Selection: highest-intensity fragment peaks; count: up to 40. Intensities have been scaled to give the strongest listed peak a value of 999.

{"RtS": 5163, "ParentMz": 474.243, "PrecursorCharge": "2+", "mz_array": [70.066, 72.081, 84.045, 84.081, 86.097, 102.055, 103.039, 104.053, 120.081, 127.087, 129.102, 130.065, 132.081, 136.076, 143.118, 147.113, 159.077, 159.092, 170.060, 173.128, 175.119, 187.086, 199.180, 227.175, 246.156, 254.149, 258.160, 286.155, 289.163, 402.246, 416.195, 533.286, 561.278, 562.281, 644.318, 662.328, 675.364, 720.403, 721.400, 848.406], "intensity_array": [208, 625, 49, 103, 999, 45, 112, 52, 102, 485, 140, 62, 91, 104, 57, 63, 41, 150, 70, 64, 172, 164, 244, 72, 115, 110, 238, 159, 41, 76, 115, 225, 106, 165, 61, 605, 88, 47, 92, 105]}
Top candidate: VWEMLNR [0.99]
Mods: none | Calculated monoisotopic mass: 946.4695 Da | Backbone bonds with an ion: 6 of 6 | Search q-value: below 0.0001 | Protein: Envoplakin (EVPL, Q92817) | Species: Homo sapiens | Precursor neutral mass: 946.471 Da | Order not shown by the fragments: none
Assigned peaks:
  72.081 imm(V)
  84.045 imm(E-18)
  86.097 imm(L/I)
  102.055 imm(E)
  104.053 imm(M)
  159.092 imm(W)
  175.119 y1
  258.160 a2
  286.155 b2
  289.163 y2
  402.246 y3
  416.195 y6-17^2+
  533.286 y4
  644.318 y5-18
  662.328 y5
  848.406 y6

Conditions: Species listed for the study: Homo sapiens and Mus musculus. Digested with trypsin. The experiment used Q Exactive as its mass spectrometer.